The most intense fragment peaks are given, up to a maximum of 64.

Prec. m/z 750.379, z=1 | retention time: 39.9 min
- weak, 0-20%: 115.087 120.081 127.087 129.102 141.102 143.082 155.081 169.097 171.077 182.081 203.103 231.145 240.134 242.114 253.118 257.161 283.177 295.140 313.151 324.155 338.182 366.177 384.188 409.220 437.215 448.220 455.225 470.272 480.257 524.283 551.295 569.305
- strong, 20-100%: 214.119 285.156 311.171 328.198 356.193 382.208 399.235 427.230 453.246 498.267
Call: AAAAAAAAY (almost certain)
Theoretical neutral mass: 749.3708 Da
Observed mass: 749.372 Da
Peak annotations: 115.087 (a2) | 143.082 (b2) | 182.081 (y1) | 214.119 (b3) | 253.118 (y2) | 257.161 (a4) | 285.156 (b4) | 324.155 (y3) | 328.198 (a5) | 338.182 (b5-H2O) | 356.193 (b5) | 399.235 (a6) | 409.220 (b6-H2O) | 427.230 (b6) | 470.272 (a7) | 480.257 (b7-H2O) | 498.267 (b7) | 551.295 (b8-H2O) | 569.305 (b8)

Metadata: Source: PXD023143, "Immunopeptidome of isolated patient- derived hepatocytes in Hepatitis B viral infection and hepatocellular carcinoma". Sample: Homo sapiens. Peptides analyzed as is, no protease digest. Precursors were fragmented using HCD; instrument: Orbitrap Fusion Lumos.